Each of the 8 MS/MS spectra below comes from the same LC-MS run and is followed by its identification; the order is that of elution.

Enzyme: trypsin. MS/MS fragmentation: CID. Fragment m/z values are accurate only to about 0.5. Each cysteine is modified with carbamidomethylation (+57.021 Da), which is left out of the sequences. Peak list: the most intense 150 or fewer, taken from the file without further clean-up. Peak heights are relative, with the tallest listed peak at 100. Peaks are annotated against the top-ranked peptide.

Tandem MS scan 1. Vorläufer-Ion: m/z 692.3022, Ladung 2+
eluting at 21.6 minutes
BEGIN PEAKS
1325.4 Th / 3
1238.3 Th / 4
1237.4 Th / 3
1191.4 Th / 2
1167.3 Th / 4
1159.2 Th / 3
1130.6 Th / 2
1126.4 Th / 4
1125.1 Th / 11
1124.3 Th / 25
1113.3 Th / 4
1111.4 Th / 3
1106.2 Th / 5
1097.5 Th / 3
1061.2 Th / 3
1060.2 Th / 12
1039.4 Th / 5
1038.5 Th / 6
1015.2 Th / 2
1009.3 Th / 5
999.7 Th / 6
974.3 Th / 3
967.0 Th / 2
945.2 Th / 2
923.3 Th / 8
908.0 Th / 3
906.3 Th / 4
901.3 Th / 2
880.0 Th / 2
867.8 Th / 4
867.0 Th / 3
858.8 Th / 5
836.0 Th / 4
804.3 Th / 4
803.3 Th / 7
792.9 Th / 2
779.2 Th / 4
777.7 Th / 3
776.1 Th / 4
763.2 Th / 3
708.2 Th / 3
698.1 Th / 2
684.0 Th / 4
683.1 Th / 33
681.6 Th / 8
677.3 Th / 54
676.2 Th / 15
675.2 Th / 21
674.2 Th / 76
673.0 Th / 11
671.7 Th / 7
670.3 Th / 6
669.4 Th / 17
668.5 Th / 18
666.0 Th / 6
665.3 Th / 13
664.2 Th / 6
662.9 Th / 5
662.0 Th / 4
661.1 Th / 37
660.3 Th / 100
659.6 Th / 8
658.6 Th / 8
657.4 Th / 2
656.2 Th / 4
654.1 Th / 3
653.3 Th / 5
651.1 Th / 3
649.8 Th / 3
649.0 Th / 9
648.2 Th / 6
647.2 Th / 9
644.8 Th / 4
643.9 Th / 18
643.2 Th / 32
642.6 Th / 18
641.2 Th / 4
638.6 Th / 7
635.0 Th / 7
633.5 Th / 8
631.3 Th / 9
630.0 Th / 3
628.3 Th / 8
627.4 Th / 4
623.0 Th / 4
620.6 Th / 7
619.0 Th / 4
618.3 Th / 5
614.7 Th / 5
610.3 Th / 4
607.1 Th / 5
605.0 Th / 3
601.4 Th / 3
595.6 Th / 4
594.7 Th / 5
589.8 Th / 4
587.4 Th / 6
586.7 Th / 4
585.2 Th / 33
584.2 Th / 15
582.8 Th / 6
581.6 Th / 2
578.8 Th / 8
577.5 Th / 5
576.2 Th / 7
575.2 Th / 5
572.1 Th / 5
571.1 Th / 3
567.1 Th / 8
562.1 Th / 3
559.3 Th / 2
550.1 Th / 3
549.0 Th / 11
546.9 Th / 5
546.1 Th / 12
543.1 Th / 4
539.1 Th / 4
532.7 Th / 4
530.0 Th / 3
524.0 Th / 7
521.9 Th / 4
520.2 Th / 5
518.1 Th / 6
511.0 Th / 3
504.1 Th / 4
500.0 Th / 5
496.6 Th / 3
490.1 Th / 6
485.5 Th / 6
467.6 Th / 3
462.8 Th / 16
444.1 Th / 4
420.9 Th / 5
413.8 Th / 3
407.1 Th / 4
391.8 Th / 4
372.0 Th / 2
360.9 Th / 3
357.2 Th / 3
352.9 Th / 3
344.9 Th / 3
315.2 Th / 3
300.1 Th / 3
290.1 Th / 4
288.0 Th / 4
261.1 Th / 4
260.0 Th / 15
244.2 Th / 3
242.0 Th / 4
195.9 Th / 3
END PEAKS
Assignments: 260.0 y2, 1038.5 y9, 584.2 y10++, 649.0 y11++, 1124.3 b10, 1237.4 b11, 631.3 y6-NH3, 683.1 prec-H2O++, 1039.4 y9 13C, 1125.1 b10 13C
Likeliest peptide: SEEDM(ox)KGSEDLK - 90%
PTMs: oxidation on M5 | Molecular formula: C54H90N14O26S | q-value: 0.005

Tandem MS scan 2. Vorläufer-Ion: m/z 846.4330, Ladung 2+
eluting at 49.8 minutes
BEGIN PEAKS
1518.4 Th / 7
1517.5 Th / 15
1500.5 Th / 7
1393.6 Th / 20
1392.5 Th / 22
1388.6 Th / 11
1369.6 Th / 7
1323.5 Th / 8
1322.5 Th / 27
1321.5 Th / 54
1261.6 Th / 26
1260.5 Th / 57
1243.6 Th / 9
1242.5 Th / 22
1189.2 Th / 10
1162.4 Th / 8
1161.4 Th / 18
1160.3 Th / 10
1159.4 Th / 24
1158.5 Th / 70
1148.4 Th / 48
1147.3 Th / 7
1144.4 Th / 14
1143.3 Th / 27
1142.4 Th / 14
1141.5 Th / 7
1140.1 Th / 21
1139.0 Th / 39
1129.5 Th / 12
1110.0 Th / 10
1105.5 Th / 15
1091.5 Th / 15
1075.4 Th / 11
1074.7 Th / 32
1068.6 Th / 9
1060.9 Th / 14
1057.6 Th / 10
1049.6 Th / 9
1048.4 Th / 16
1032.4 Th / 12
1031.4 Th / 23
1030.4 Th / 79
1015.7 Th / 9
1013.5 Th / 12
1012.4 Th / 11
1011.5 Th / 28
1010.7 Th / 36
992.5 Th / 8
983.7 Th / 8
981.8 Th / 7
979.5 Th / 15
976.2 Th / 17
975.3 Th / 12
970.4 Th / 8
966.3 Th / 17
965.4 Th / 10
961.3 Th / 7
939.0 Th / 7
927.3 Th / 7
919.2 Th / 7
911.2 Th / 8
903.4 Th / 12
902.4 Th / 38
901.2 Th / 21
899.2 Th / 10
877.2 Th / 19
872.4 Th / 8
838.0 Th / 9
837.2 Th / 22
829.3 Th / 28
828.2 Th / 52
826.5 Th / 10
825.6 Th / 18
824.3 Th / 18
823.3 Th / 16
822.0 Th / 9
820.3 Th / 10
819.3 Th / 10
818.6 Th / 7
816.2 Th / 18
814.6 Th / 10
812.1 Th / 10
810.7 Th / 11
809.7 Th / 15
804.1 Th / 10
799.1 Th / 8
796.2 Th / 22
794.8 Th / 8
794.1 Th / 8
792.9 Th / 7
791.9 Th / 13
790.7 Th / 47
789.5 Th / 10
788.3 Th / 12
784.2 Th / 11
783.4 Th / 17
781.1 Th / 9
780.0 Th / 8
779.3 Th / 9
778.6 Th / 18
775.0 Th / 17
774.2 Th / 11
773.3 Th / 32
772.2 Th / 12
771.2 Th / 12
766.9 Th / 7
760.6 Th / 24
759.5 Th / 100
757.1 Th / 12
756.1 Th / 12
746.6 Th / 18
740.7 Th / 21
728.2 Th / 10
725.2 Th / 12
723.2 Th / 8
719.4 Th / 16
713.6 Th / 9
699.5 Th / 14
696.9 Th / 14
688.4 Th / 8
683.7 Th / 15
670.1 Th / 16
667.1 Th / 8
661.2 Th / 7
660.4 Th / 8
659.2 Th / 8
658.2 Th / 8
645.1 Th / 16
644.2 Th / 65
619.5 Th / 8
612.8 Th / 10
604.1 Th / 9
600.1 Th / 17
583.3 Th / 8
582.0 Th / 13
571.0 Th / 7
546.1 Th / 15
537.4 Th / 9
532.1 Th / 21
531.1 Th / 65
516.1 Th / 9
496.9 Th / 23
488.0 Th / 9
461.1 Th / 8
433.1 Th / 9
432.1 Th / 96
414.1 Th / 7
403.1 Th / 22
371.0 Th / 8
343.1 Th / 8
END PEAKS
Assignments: 432.1 y3, 531.1 y4, 644.2 y5, 773.3 y6, 902.4 y7, 1030.4 y8, 1158.5 y9, 1321.5 y10, 1392.5 y11, 696.9 y11++, 371.0 b4, 919.2 b8, 1048.4 b9, 1161.4 b10, 1260.5 b11, 1388.6 b12, 414.1 y3-H2O, 1141.5 y9-NH3, 516.1 b5-H2O, 1500.5 b13-NH3, 343.1 a4, 433.1 y3 13C, 532.1 y4 13C, 645.1 y5 13C, 774.2 y6 13C, 903.4 y7 13C, 1031.4 y8 13C, 1049.6 b9 13C, 1159.4 y9 13C, 1162.4 b10 13C, 1261.6 b11 13C, 1322.5 y10 13C, 1393.6 y11 13C
Likeliest peptide: ISVAYQQEELVQER - 99%
PTMs: none | Molecular formula: C73H118N20O26 | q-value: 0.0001

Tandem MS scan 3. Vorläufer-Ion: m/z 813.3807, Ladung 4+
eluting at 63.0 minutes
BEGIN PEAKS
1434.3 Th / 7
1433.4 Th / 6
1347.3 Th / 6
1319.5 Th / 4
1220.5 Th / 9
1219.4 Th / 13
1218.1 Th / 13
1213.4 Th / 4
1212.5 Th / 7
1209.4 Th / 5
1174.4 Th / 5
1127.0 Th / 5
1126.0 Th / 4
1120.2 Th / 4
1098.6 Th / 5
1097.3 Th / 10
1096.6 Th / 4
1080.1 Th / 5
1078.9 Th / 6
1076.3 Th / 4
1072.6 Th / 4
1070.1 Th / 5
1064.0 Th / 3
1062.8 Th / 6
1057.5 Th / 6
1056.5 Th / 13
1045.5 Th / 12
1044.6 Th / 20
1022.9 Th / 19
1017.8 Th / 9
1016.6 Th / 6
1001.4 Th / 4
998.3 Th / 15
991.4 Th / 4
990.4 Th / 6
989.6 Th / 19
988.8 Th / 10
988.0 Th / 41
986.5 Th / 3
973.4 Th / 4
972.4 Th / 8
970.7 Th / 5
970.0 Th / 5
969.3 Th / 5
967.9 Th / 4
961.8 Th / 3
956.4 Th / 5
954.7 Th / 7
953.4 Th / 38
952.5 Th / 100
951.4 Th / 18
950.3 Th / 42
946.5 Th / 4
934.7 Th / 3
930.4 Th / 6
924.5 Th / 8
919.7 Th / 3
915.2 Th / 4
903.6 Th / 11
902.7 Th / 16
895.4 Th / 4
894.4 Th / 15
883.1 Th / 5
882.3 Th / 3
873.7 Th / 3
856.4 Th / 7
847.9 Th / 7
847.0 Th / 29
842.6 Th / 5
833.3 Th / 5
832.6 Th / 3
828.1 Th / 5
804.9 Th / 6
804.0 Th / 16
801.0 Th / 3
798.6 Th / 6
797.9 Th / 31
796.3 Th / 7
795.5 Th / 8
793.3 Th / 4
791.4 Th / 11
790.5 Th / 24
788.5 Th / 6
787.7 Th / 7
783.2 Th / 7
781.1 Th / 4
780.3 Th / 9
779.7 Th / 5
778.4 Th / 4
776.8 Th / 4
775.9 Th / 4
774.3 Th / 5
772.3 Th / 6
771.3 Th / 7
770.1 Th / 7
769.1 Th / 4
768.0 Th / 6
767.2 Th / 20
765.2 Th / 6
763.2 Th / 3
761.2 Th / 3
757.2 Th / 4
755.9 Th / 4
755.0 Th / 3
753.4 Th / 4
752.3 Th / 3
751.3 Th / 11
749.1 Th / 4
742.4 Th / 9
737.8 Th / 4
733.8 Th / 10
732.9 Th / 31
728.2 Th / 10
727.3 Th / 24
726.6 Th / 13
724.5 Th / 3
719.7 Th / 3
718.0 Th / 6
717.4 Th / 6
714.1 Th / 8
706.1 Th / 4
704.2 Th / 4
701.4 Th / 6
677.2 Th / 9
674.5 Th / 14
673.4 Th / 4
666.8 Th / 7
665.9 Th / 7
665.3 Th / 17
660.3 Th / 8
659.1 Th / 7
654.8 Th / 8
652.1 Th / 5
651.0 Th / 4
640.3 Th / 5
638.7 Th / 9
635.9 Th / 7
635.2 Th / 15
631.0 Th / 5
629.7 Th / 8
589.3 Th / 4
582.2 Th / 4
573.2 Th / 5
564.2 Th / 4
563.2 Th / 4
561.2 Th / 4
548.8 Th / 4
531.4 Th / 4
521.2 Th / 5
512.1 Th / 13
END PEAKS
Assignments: 521.2 y5, 726.6 y13++, 952.5 y17++, 988.0 y18++, 751.3 y20+++, 780.3 y21+++, 1218.1 y22++, 638.7 b11++, 674.5 b12++, 1044.6 y19++ or b18++
Likeliest peptide: LREVCGTPSYLAPEIIQCSMDDGHPGYGK - 90%
PTMs: only the fixed ones | Molecular formula: C139H216N38O46S3 | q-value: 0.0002

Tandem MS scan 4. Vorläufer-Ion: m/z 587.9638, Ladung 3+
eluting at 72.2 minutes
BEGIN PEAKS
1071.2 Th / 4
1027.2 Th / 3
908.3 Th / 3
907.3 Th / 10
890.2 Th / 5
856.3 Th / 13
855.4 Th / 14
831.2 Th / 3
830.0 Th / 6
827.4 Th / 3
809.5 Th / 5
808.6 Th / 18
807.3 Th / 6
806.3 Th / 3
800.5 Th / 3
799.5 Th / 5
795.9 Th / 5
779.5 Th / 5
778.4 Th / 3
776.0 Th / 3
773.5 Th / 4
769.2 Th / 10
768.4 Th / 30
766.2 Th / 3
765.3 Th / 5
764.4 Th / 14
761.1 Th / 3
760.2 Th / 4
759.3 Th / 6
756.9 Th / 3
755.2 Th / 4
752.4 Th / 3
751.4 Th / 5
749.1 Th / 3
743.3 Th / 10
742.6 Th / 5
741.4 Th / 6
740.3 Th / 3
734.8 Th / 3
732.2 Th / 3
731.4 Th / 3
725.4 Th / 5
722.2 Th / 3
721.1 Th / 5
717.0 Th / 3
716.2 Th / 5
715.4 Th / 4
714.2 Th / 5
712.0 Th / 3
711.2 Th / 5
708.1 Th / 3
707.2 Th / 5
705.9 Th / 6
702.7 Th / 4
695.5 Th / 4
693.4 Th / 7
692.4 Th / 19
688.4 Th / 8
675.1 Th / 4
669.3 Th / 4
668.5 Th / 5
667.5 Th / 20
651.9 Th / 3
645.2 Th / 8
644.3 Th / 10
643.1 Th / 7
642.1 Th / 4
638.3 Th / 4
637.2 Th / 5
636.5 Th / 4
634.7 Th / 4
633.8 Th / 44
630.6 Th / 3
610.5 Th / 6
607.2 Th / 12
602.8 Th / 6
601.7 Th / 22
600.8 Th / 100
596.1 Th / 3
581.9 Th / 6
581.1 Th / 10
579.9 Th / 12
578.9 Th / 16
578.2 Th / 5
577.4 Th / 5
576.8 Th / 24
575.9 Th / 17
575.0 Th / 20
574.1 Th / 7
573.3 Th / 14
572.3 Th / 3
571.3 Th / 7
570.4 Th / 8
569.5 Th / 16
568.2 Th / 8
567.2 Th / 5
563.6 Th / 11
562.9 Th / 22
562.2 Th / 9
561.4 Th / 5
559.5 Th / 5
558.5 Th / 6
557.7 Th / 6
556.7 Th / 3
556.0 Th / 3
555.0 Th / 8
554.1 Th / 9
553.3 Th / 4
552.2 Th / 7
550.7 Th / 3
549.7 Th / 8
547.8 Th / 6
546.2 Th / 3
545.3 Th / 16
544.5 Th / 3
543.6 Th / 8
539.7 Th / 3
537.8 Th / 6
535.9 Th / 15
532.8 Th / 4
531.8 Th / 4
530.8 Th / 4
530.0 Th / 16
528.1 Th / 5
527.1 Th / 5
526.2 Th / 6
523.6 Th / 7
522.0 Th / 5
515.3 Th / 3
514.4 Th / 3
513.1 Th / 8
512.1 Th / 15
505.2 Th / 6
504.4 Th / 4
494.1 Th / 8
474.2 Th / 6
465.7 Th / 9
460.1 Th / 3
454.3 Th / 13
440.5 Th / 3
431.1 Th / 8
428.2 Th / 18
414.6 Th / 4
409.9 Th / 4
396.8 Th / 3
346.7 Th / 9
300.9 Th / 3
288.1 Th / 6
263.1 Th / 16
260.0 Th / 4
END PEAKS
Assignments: 474.2 y4, 545.3 y5, 692.4 y6, 346.7 y6++, 855.4 y7, 428.2 y7++, 494.1 b4, 607.2 b5, 907.3 b8, 454.3 b8++, 535.9 b9++, 808.6 b14++, 546.2 y5 13C, 693.4 y6 13C, 908.3 b8 13C
Likeliest peptide: TDNYINGEYFATIIK - 98%
PTMs: none | Molecular formula: C81H120N18O26 | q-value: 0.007

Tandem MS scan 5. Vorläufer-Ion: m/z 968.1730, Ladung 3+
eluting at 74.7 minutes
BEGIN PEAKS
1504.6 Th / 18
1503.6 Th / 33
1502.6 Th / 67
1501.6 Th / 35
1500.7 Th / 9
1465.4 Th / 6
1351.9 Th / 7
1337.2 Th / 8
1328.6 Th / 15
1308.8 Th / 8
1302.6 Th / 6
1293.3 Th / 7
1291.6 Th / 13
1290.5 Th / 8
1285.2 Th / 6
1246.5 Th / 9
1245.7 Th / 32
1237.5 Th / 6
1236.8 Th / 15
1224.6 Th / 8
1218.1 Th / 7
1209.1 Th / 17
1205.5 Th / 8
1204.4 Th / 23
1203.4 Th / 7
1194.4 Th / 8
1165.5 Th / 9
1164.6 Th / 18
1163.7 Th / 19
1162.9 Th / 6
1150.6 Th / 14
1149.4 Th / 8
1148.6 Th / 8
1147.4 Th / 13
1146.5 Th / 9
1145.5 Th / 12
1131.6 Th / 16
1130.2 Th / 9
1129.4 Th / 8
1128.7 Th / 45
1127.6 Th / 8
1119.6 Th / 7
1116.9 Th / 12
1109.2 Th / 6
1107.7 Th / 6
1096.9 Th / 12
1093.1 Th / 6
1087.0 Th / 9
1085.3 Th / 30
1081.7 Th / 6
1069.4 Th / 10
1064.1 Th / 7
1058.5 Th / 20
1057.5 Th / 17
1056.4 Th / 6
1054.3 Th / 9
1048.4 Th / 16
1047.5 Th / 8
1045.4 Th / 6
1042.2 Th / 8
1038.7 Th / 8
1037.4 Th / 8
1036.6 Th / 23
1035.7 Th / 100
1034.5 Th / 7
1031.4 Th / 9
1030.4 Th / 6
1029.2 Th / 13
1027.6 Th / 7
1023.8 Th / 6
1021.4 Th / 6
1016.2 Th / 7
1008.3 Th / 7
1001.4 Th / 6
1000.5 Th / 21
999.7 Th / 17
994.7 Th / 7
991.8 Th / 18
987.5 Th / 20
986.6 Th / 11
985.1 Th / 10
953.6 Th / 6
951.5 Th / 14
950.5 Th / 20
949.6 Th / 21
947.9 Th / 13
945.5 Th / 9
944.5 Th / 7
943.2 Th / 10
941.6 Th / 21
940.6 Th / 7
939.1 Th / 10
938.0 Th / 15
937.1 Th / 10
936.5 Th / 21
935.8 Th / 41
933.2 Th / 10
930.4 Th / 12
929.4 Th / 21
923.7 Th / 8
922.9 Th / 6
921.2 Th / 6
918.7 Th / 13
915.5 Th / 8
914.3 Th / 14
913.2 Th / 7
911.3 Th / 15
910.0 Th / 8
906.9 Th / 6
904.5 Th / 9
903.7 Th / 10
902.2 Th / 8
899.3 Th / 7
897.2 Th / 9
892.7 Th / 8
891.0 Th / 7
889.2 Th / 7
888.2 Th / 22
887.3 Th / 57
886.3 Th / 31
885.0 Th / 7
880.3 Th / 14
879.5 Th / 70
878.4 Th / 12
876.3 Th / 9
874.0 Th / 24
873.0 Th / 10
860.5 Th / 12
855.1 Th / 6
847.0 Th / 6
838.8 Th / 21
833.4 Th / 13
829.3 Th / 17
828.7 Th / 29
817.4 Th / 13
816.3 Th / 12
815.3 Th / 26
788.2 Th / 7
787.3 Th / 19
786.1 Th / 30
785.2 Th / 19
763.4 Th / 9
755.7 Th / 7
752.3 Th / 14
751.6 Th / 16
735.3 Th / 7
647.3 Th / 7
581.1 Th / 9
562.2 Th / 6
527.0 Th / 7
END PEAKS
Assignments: 945.5 y8, 1058.5 y9, 879.5 y16++, 935.8 y17++, 1035.7 y19++, 1085.3 y20++, 1128.7 y21++, 1245.7 y23++, 647.3 b6, 833.4 b8, 1145.5 b11, 887.3 b17++, 1127.6 b11-H2O, 1146.5 b11 13C
Likeliest peptide: AVEIYASVAQLTPVDSEALENEANKIK - 99%
PTMs: none | Molecular formula: C127H208N32O45 | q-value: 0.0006

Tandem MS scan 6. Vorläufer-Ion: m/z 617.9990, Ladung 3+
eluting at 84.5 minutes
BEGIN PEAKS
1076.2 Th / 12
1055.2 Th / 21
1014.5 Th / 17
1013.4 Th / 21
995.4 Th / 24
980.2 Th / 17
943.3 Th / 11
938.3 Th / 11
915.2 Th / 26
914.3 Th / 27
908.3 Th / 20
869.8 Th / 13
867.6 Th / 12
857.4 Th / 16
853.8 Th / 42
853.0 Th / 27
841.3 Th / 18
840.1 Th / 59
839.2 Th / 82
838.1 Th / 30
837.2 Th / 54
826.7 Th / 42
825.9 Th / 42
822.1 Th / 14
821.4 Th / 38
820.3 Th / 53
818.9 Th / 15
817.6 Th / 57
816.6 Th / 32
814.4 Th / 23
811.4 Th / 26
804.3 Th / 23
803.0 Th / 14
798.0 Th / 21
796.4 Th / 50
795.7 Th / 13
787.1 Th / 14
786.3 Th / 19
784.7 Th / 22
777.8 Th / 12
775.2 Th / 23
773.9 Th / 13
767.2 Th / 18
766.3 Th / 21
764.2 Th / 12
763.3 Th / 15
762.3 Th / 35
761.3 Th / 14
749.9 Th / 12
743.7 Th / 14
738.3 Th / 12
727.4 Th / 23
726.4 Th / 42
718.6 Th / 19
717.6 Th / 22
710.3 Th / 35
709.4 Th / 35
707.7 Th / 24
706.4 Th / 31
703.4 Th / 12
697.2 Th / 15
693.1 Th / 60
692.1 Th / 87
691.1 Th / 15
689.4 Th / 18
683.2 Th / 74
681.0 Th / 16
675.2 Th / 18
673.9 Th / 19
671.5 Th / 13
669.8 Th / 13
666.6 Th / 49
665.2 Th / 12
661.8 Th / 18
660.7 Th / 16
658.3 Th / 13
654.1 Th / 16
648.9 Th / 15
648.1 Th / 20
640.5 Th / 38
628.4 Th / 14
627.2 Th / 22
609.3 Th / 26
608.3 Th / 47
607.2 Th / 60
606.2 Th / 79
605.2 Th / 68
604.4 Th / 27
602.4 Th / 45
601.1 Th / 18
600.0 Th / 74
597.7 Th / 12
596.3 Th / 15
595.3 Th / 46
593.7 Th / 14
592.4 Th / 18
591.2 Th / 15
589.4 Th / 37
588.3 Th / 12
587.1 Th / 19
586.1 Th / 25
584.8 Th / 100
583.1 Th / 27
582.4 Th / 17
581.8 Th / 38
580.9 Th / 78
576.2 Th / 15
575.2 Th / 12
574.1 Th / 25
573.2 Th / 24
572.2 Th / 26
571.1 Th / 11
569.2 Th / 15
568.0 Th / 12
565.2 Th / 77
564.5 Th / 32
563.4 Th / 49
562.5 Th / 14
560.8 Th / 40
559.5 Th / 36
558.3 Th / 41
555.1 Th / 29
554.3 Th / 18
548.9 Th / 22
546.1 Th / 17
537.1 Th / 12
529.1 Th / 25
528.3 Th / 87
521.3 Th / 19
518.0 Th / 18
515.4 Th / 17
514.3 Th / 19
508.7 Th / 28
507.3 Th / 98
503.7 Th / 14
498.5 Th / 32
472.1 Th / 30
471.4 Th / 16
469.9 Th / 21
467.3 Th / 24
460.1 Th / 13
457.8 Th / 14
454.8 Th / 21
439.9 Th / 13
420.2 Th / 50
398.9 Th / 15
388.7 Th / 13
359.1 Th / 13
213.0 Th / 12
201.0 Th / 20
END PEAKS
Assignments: 605.2 y5, 692.1 y6, 839.2 y7, 938.3 y8, 995.4 y9, 669.8 y12++, 820.3 y15++, 869.8 y16++, 213.0 b2, 514.3 b5, 627.2 b6, 857.4 b8, 914.3 b9, 457.8 b9++, 1013.4 b10, 507.3 b10++, 580.9 b11++, 853.8 b16++, 420.2 y7++ or b8-H2O++, 498.5 y9++ or b10-H2O++, 726.4 b7 or y13++, 1014.5 b10 13C
Likeliest peptide: LVSTLLVMGVFSDEDVK - 99%
PTMs: none | Molecular formula: C83H138N18O27S | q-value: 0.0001

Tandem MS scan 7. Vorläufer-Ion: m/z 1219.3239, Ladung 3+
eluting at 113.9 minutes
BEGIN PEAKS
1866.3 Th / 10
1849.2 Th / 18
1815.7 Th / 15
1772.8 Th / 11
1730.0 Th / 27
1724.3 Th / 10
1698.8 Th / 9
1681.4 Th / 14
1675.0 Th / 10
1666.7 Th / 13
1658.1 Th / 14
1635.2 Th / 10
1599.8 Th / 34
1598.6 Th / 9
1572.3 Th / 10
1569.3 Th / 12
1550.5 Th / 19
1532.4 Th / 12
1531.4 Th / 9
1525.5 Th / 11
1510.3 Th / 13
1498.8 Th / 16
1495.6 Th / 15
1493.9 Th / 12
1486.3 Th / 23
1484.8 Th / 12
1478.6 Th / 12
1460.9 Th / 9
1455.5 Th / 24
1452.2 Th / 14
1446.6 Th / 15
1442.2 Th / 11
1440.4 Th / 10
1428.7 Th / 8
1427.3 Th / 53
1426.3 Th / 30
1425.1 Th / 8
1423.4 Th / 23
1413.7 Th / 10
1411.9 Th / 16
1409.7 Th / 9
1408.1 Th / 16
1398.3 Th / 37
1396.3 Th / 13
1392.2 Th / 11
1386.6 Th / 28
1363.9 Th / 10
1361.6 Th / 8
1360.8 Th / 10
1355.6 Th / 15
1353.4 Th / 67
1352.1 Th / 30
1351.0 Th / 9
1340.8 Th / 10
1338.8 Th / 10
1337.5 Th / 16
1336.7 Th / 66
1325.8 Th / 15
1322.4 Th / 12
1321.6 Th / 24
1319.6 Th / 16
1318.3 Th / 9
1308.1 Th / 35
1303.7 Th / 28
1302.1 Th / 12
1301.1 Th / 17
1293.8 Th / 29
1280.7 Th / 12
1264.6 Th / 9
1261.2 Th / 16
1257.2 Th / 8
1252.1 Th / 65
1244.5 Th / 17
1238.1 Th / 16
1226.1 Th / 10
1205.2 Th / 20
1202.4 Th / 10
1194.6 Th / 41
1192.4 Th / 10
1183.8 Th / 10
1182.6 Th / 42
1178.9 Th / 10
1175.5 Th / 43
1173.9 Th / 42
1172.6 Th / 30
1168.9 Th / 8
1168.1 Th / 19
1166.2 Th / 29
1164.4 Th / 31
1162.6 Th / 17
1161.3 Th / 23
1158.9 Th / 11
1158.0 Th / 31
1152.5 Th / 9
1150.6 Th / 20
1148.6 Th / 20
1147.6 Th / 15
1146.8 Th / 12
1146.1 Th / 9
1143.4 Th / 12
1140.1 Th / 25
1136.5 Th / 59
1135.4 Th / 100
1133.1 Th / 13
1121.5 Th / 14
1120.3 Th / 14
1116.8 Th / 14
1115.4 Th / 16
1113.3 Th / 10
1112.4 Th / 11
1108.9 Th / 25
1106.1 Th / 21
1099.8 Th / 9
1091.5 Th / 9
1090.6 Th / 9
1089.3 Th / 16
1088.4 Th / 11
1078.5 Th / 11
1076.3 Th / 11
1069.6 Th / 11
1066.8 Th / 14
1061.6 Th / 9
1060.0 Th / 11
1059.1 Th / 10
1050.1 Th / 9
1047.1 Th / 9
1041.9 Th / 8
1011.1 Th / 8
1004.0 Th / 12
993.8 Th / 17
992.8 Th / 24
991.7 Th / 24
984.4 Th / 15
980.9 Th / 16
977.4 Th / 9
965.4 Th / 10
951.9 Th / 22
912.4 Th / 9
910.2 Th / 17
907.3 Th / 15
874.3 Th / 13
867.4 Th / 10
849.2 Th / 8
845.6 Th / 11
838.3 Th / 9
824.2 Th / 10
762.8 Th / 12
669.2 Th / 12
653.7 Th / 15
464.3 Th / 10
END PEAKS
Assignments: 1088.4 y9, 1066.8 y19++, 1172.6 y21++, 1252.1 y23++, 1308.1 y24++, 1336.7 y25++, 1386.6 y26++, 1550.5 y29++, 1599.8 y30++, 984.4 b10, 867.4 b9-H2O
Likeliest peptide: TPTSAVEQAVGISAIVVGFMVPAGWVLAHLESYKK - 90%
PTMs: none | Molecular formula: C169H267N41O47S | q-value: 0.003

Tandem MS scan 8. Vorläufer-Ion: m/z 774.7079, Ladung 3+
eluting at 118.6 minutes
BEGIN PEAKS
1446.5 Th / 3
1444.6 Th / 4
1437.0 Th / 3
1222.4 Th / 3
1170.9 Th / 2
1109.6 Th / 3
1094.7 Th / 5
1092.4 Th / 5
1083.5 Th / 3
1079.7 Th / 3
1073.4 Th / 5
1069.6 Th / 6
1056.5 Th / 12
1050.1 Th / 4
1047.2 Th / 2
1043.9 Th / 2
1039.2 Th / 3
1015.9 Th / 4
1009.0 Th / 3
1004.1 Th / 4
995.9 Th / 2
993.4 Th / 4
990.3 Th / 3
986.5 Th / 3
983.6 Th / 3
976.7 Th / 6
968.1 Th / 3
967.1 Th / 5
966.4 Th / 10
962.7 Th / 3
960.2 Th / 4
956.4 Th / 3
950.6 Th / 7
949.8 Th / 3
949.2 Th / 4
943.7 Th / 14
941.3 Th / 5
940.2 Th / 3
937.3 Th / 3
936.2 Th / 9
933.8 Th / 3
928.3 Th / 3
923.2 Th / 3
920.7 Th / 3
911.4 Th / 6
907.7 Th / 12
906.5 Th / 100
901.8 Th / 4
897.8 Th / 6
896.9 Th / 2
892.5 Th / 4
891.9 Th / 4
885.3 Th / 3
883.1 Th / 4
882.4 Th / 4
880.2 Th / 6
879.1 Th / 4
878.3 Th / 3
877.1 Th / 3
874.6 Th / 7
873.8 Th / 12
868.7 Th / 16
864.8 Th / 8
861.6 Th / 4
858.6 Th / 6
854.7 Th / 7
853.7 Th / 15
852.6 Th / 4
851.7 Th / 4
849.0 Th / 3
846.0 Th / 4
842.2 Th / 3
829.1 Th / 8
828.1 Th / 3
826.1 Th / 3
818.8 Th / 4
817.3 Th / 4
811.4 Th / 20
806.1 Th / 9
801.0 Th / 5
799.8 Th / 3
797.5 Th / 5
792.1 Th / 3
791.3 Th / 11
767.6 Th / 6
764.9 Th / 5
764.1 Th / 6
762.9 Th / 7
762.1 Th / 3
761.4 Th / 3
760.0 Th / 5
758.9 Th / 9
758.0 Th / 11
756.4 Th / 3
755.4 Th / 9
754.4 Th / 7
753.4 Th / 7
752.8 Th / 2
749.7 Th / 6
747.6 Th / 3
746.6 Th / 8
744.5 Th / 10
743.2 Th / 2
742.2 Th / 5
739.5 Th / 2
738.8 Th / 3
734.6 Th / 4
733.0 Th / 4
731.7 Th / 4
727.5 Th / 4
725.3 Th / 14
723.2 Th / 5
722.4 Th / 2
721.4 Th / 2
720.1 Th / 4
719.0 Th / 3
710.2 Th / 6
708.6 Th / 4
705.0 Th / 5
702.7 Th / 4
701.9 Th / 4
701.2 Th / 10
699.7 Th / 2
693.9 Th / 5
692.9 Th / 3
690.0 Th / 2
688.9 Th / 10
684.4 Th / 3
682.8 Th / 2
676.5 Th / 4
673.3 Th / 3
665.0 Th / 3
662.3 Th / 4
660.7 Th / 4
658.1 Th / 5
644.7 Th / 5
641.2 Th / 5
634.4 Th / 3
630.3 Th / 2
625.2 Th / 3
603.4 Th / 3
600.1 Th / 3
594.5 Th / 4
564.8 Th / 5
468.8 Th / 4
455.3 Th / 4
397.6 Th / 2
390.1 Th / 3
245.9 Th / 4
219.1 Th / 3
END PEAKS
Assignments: 936.2 y8, 1083.5 y9, 811.4 y13++, 701.2 b5, 943.7 b15++, 937.3 y8 13C
Likeliest peptide: YNFYLPFFFFGPIMTFDR - 90%
PTMs: none | Molecular formula: C119H152N22O25S | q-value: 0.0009